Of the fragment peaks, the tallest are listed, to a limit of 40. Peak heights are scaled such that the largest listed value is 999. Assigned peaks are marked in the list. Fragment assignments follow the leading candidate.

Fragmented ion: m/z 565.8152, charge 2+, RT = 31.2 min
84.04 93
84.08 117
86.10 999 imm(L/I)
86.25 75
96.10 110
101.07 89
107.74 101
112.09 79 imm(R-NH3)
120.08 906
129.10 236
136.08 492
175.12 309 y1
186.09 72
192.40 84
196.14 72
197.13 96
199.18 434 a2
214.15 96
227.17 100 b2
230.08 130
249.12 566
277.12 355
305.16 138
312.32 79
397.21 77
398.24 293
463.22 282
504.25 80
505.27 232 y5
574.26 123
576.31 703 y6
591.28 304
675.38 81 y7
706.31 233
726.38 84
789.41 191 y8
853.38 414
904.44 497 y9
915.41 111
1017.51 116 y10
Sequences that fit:
1) ILDNVAGSSVR (confidence 90%)
Molecular formula: C47H83N15O17
Error: +5.9 ppm
Share of listed intensity explained: 39%
Protein match: NAD-specific glutamate dehydrogenase (ASPBRDRAFT_51188, A0A1L9UUL6)
Organism: Aspergillus brasiliensis
Observed mass: 1129.616 Da
Order not fixed by the main ion series: G7-V10

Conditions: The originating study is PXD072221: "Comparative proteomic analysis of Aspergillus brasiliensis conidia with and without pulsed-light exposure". Sample: Aspergillus brasiliensis CBS 101740. Recorded for this sample: strain: CBS 101740; material: conidia; treatment: untreated control; dose: 0 J/cm2. Protein cleavage by trypsin. Instrument = Q Exactive HF.